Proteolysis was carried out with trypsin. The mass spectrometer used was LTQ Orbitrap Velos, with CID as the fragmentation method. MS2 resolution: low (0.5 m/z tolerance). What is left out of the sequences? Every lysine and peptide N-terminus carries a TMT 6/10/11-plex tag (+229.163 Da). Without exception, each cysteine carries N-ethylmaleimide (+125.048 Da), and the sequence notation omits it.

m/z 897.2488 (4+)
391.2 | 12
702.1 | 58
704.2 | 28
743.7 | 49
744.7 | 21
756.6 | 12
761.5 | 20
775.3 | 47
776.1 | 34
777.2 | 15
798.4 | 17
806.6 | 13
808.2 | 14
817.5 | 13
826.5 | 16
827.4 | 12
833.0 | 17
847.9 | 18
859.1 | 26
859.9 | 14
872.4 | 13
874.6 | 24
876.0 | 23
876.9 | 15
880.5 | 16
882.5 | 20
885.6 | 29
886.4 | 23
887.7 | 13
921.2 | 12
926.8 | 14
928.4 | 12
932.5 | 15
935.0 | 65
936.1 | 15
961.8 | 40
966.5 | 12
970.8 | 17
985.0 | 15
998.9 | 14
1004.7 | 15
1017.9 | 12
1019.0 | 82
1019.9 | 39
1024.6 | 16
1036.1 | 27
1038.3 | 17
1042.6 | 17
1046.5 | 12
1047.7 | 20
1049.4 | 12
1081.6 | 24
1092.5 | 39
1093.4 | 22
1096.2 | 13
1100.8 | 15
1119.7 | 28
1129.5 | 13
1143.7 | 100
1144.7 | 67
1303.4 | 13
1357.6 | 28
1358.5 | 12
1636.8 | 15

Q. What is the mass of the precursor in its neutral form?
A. Mass (neutral) 3584.966 Da, computed as (m/z − 1.00728) × 4.

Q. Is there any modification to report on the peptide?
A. No modification to report.

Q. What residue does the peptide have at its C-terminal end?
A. Arginine [R].

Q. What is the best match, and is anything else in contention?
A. DTEEVELKFPAPGKPGNYQYTVFLR, near certain, 99%

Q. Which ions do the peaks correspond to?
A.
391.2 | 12 unassigned
702.1 | 58 b8++
704.2 | 28 b4
743.7 | 49 b14+++
744.7 | 21 unassigned
756.6 | 12 unassigned
761.5 | 20 unassigned
775.3 | 47 b9++
776.1 | 34 unassigned
777.2 | 15 unassigned
798.4 | 17 y6
806.6 | 13 unassigned
808.2 | 14 unassigned
817.5 | 13 unassigned
826.5 | 16 unassigned
827.4 | 12 unassigned
833.0 | 17 unassigned
847.9 | 18 unassigned
859.1 | 26 unassigned
859.9 | 14 unassigned
872.4 | 13 unassigned
874.6 | 24 unassigned
876.0 | 23 unassigned
876.9 | 15 unassigned
880.5 | 16 unassigned
882.5 | 20 unassigned
885.6 | 29 unassigned
886.4 | 23 unassigned
887.7 | 13 b18+++
921.2 | 12 unassigned
926.8 | 14 unassigned
928.4 | 12 unassigned
932.5 | 15 b6
935.0 | 65 y14++
936.1 | 15 unassigned
961.8 | 40 y21+++ or y15-H2O++
966.5 | 12 unassigned
970.8 | 17 y15++
985.0 | 15 unassigned
998.9 | 14 unassigned
1004.7 | 15 unassigned
1017.9 | 12 unassigned
1019.0 | 82 y16++
1019.9 | 39 unassigned
1024.6 | 16 unassigned
1036.1 | 27 unassigned
1038.3 | 17 unassigned
1042.6 | 17 unassigned
1046.5 | 12 unassigned
1047.7 | 20 unassigned
1049.4 | 12 unassigned
1081.6 | 24 y24+++
1092.5 | 39 y17++
1093.4 | 22 unassigned
1096.2 | 13 unassigned
1100.8 | 15 unassigned
1119.7 | 28 unassigned
1129.5 | 13 unassigned
1143.7 | 100 unassigned
1144.7 | 67 unassigned
1303.4 | 13 unassigned
1357.6 | 28 y11
1358.5 | 12 y11 isotope
1636.8 | 15 unassigned